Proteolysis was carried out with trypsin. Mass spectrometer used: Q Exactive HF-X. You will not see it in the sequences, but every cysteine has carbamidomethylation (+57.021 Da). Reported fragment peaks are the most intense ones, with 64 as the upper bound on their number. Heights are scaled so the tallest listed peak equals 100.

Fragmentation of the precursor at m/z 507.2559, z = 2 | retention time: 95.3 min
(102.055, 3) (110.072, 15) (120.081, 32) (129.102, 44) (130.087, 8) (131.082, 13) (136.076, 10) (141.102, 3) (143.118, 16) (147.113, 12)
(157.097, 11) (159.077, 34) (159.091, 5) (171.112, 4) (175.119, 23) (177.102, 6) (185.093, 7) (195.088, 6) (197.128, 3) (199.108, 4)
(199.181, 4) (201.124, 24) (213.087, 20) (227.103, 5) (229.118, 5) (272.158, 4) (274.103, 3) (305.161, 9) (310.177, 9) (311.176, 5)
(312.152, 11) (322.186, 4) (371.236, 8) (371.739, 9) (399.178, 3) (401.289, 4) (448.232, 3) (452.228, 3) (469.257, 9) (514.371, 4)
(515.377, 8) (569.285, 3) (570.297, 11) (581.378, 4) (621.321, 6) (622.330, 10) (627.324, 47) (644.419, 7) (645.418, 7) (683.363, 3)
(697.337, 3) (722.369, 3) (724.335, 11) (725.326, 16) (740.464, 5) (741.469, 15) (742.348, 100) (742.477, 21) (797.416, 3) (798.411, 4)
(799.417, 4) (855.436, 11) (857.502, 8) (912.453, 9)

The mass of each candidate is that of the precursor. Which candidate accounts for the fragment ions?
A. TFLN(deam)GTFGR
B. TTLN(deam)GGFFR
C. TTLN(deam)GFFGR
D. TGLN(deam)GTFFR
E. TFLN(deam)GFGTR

Choice D (TGLN(deam)GTFFR). Matched b and y fragment ions: 2 for A, 4 for B, 2 for C, 10 for D and 2 for E.

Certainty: almost certain, 99%
Interpreted peaks:
120.081  imm F
131.082  a2
143.118  int GL-CO
159.077  b2
171.112  int GL
175.119  y1
201.124  int LN(deam)-CO
229.118  int LN(deam)
272.158  b3
274.103  int N(deam)GT
305.161  y2-NH3
322.186  y2
452.228  y3-NH3
469.257  y3
570.297  y4
627.324  y5
724.335  y6-H2O
725.326  y6-NH3
742.348  y6
855.436  y7
912.453  y8